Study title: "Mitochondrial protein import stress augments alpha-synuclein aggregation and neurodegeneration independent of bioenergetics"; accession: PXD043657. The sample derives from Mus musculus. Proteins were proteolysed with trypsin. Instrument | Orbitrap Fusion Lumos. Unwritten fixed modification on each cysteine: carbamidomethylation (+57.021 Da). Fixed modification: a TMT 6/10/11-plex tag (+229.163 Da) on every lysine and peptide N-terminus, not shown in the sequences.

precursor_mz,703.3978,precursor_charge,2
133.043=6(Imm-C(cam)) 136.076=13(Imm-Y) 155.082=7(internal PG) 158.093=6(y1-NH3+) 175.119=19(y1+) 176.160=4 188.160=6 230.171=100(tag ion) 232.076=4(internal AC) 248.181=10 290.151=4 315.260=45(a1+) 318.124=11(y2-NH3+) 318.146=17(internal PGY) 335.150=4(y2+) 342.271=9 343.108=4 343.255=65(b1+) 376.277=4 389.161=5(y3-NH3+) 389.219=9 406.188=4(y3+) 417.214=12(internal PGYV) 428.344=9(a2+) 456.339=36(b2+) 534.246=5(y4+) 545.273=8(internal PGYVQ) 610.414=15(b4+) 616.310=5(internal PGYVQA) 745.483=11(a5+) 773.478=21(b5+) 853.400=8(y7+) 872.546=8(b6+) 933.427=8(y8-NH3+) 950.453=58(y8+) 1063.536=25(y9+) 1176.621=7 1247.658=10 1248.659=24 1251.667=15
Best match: ILPGYVQACR
How sure: confident
Could also be: none
Molecular formula: C60[13C]4H105N16[15N]O16S | Monoisotopic mass: 1404.7750 Da | Intensity explained: 83% | Cleavages seen: 9 of 9 | Neutral mass: 1404.781 Da